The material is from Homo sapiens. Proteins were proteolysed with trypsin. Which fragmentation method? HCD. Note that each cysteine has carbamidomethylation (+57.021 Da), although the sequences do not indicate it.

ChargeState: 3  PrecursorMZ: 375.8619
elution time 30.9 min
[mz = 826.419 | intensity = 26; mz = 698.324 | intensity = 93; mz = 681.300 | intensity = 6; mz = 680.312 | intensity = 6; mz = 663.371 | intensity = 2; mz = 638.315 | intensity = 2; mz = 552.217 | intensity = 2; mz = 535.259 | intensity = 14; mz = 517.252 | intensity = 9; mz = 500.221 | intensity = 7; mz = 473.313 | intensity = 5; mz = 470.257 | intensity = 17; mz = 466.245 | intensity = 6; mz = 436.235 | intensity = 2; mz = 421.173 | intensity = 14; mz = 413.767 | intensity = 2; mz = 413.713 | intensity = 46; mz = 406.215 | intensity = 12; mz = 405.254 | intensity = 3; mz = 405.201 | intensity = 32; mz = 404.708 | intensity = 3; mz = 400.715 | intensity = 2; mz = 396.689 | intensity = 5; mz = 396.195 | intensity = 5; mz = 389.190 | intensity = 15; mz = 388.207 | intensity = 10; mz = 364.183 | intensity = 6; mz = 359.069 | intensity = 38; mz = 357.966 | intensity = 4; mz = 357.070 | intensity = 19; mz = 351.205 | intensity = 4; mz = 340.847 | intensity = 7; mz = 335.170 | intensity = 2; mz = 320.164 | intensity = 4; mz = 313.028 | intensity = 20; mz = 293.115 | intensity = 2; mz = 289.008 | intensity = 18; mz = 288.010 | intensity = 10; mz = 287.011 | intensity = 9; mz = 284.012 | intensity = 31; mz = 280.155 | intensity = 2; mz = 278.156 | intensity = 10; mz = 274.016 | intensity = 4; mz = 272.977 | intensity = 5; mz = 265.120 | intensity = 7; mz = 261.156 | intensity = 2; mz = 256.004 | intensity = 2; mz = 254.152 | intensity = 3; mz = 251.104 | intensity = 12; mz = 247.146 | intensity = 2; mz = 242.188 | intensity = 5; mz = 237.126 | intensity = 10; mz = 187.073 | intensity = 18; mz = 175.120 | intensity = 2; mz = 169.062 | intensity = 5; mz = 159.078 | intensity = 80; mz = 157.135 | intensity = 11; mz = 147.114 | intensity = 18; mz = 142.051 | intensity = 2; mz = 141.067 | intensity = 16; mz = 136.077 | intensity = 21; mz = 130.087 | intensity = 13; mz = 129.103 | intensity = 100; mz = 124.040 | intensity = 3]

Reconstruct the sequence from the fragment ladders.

Neutral precursor mass: 1124.564 Da, from m/z 375.8619 at charge 3+.

y series, C-terminal residue first, counted from water plus a proton (19.018):
y1 147.114: +128.096 = K
y2 278.156: +131.042 = M
y3 406.215: +128.059 = Q
y4 535.259: +129.044 = E
y5 698.324: +163.065 = Y
y6 826.419: +128.095 = K
Interval from the last y ion to the full peptide (MH+): 299.15 = a gap (could be L/I + W, in either order)

That gives [299.15 Da]KYEQMK; these steps do not settle the rest.

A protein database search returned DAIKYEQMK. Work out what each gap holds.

299.15 = DAI (calculated 299.148)
Calculated mass 1124.554 Da; observed 1124.564 Da.

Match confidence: 99%
What each peak is:
y1-H2O	129.103
y5	698.324
a2	159.078
y6++	413.713
y6-NH3++	405.201
y6	826.419
imm(Y)	136.077
y1	147.114
b2	187.073
y7++	470.257
y3-NH3	389.190
internal-YEQ	421.173
y4	535.259
y1-NH3	130.087
y3	406.215
y2	278.156
y3-H2O	388.207
y4-H2O	517.252
internal-YE-CO	265.120
y5-NH3	681.300
y5-H2O	680.312
internal-IK	242.188
b2-H2O	169.062
internal-IKY	405.254
y6-H2O++	404.708
internal-YEQM	552.217
internal-YE	293.115